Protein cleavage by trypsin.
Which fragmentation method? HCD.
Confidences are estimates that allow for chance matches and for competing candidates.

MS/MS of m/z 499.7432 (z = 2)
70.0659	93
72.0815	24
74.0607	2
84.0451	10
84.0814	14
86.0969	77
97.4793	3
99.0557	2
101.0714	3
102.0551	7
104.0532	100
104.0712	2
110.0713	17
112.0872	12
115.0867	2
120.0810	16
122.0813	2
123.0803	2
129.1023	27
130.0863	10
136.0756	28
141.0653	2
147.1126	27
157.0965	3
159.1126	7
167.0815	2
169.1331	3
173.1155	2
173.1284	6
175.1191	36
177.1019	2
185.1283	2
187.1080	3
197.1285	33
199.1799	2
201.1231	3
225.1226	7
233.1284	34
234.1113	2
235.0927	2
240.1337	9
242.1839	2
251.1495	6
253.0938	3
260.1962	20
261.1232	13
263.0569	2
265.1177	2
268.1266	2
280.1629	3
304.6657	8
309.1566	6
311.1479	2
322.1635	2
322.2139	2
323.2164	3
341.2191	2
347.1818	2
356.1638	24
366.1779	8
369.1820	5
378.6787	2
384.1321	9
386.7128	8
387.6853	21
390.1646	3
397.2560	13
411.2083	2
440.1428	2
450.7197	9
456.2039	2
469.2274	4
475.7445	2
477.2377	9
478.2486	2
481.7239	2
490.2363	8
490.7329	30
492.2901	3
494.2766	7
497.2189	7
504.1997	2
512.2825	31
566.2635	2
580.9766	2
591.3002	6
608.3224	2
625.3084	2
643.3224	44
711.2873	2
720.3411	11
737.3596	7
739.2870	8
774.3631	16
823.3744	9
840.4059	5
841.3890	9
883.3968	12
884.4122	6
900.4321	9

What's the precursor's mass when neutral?
Taking the proton mass 1.00728 off the m/z and then multiplying by 2 gives 997.472 Da.

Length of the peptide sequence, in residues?
Length: 8 residues.

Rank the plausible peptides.
(-17.03)-QLMMDHIK, 99%

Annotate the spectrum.
imm(M) = 104.05, imm(L/I) = 86.10, y5 = 643.32, a2 = 197.13, y4 = 512.28, p-H2O(2+) = 490.73, y1 = 147.11, y1-H2O = 129.10, b3 = 356.16, y6(2+) = 387.69, y2 = 260.20, imm(H) = 110.07, y6 = 774.36, imm(K-NH3) = 84.08, y3 = 397.26, y1-NH3 = 130.09, a1 = 84.05, internal MDH = 384.13, b6 = 739.29, internal DHI = 366.18, y4-H2O = 494.28, b2 = 225.12, internal MDHI = 497.22, internal HI = 251.15, imm(Q) = 101.07, internal DH = 253.09, y5-H2O = 625.31, y5(2+) = 322.16, y6-H2O(2+) = 378.68, y2-H2O = 242.18

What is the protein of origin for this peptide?
Zinc finger protein 532 (ZNF532, Q9HCE3), residues 949 to 956.

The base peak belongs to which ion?
The peak at m/z 104.0532 comes from imm(M), that is, the immonium ion of methionine.

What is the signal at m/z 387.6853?
The ion at m/z 387.6853 is y6(2+), corresponding to the last 6 residues (MMDHIK), charge 2+.